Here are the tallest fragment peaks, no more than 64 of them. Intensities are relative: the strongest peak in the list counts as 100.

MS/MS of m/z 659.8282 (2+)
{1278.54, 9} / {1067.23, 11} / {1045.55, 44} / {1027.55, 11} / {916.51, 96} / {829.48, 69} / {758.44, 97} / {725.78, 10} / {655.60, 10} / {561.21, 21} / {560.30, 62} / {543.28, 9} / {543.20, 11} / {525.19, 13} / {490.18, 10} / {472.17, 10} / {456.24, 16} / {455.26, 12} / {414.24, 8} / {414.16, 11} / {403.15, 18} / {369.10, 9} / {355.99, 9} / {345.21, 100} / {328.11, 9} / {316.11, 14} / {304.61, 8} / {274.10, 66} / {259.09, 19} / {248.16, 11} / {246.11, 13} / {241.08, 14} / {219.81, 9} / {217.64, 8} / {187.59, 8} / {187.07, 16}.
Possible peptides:
* SGEESAVVSQPTK (0.99)
Formula: C54H91N15O23
Calculated monoisotopic mass: 1317.6412 Da
Precursor error: +0.5 ppm
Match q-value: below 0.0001
Protein match: Vacuolar protein sorting-associated protein 20-like protein (CTHT_0002570, G0RZD4)
Location: 186-198
Protein's organism: Chaetomium thermophilum
Order taken from the database: S1-E3, S9-Q10, T12-K13
What each peak is:
187.07 int. GE
241.08 int. EE-H2O
246.11 a(3)
248.16 y(2)
259.09 int. EE
274.10 b(3)
316.11 int. GEE
345.21 y(3)
403.15 b(4)
414.24 int. VVSQ
455.26 y(4)-H2O
456.24 y(4)-NH3
472.17 b(5)-H2O
490.18 b(5)
543.20 b(6)-H2O
543.28 y(5)-NH3
560.30 y(5)
561.21 b(6)
758.44 y(7)
829.48 y(8)
916.51 y(9)
1027.55 y(10)-H2O
1045.55 y(10)

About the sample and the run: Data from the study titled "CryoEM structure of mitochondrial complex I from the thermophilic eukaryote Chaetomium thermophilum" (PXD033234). organism=Thermochaetoides thermophila. Digest: trypsin. The measurements used Orbitrap Fusion Lumos as the mass spectrometer and HCD for fragmentation.